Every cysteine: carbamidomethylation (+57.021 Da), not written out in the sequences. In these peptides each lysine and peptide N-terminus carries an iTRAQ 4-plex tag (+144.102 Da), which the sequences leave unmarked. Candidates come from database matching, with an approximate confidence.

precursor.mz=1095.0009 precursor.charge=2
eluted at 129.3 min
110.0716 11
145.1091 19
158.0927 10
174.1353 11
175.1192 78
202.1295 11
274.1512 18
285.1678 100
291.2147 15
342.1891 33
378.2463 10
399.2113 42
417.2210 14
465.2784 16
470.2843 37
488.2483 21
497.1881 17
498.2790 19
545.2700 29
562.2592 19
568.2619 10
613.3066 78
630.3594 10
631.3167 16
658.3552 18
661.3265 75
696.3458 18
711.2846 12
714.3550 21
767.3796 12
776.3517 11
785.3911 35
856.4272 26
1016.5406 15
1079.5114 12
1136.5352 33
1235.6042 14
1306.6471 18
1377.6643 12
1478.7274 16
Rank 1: GT[+79.9663]GGVDTAAVGGVFDVSNADR, probability 0.99
PTMs: phosphorylation on T2
Calculated mass: 2187.9919 Da
Mass error: -2.1 ppm
Cleavages seen: 11 of 20
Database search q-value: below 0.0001
From protein: Creatine kinase B-type (Ckb, Q04447)
Precursor neutral mass: 2187.987 Da
Order taken from the database: T2-G4, V5-D6, T7-A8, G12-F14, S17-D20
Peak assignments:
110.0716 11 "none"
145.1091 19 "intact tag"
158.0927 10 "y1-NH3"
174.1353 11 "a1"
175.1192 78 "y1"
202.1295 11 "b1"
274.1512 18 "none"
285.1678 100 "b2-H3PO4"
291.2147 15 "none"
342.1891 33 "b3-H3PO4"
378.2463 10 "none"
399.2113 42 "b4-H3PO4"
417.2210 14 "none"
465.2784 16 "none"
470.2843 37 "none"
488.2483 21 "none"
497.1881 17 "b4"
498.2790 19 "b5-H3PO4"
545.2700 29 "none"
562.2592 19 "y5"
568.2619 10 "none"
613.3066 78 "b6-H3PO4"
630.3594 10 "none"
631.3167 16 "none"
658.3552 18 "none"
661.3265 75 "y6"
696.3458 18 "none"
711.2846 12 "b6"
714.3550 21 "b7-H3PO4"
767.3796 12 "none"
776.3517 11 "y7"
785.3911 35 "b8-H3PO4"
856.4272 26 "b9-H3PO4"
1016.5406 15 "none"
1079.5114 12 "y10"
1136.5352 33 "y11"
1235.6042 14 "y12"
1306.6471 18 "y13"
1377.6643 12 "none"
1478.7274 16 "y15"

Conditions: The biological material was derived from Mus musculus. Sample details: material: primary astrocytes; extract: singly phosphorylated peptides; fraction: 2. Proteolysis: trypsin. What were the spectra measured on? Q Exactive.